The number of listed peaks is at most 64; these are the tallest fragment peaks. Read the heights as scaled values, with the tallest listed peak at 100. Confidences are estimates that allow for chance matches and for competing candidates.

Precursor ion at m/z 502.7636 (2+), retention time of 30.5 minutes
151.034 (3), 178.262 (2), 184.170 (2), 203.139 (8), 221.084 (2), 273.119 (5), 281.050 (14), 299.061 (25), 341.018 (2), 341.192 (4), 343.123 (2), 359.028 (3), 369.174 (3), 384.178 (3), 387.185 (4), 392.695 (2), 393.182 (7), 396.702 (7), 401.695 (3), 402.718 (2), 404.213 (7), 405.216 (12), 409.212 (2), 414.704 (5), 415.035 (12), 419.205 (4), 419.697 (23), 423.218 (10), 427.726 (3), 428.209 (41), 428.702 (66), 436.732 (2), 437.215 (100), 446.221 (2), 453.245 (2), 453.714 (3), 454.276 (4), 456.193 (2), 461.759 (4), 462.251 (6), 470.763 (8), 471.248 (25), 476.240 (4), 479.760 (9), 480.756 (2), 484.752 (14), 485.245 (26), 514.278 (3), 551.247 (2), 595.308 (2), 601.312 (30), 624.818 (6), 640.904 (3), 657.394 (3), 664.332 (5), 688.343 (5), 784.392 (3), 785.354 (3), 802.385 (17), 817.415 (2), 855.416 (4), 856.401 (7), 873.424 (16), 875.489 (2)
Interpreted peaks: 203.139 [y2] | 404.213 [y4] | 551.247 [y5] | 664.332 [y6] | 341.192 [b3] | 454.276 [b4] | 601.312 [b5] | 688.343 [b6] | 802.385 [b7] | 401.695 [b7(2+)] | 873.424 [b8] | 437.215 [b8(2+)] | 387.185 [y4-17] | 785.354 [b7-17] | 392.695 [b7-18(2+)] | 393.182 [b7-17(2+)] | 855.416 [b8-18] | 856.401 [b8-17] | 428.209 [b8-18(2+)] | 428.702 [b8-17(2+)] | 470.763 [precursor-64(2+)] | 273.119 [internal SNA] | 514.278 [internal PRLM[Oxidation]]
Interpretation: SPRLM[Oxidation]SNAL (confident)
Molecular formula: C41H73N13O14S; Theoretical neutral mass: 1003.5121 Da; Mass error: +0.6 ppm; Intensity explained: 58%; Bonds covered: 6 of 8; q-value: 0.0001; Species: Homo sapiens; Observed mass: 1003.513 Da; Order not shown by the fragments: S1-R3

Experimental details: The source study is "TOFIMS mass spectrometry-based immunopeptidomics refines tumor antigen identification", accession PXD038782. Source organism: Homo sapiens. Experimental condition: extract: HLA ligand immunoaffinity purification; method: Orbitrap Fusion Lumos DDA. The peptides were analyzed without enzymatic digestion. The spectra were recorded with CID fragmentation.